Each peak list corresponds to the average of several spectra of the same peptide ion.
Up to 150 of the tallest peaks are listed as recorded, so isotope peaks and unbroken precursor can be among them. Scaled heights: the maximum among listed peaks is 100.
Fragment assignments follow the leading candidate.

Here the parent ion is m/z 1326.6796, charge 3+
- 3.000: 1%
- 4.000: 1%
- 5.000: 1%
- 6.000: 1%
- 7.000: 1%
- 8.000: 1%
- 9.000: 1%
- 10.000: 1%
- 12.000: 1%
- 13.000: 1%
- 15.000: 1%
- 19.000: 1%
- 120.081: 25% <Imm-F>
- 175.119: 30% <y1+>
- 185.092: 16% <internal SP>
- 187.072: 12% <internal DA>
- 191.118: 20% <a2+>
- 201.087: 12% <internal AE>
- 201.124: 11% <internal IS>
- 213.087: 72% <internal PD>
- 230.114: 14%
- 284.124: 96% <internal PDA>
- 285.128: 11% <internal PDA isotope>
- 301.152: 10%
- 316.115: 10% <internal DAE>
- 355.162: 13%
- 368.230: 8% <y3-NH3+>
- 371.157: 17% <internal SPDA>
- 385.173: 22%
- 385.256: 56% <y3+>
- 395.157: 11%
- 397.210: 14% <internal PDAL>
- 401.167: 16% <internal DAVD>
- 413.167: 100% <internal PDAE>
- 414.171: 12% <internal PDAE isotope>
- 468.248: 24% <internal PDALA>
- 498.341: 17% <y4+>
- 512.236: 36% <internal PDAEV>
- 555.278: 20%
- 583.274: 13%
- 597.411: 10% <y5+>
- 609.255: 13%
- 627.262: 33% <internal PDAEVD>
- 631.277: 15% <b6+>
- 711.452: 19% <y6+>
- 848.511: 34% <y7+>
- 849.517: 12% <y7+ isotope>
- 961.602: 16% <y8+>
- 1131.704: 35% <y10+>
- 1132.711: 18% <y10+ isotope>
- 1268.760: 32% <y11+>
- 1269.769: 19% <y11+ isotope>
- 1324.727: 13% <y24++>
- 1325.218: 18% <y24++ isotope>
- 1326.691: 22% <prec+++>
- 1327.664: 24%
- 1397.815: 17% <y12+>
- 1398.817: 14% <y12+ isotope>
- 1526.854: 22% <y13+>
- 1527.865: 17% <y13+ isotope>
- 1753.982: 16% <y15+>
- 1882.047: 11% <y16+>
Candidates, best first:
- AFPDAEVDAVDISPDALAVAEQNIEEHGLIHNVIPIR, probability 0.90
Mods: none
Elemental formula: C176H277N47O58
Theoretical neutral mass: 3977.0171 Da
Explained intensity: 88%
Cleavages seen: 15 of 36
Source protein: Ribosomal protein uL3 glutamine methyltransferase (prmB, P39199)
Position in protein: 153-189
Taxon: Escherichia coli

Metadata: Species sampled: Escherichia coli. The fragments were produced by HCD.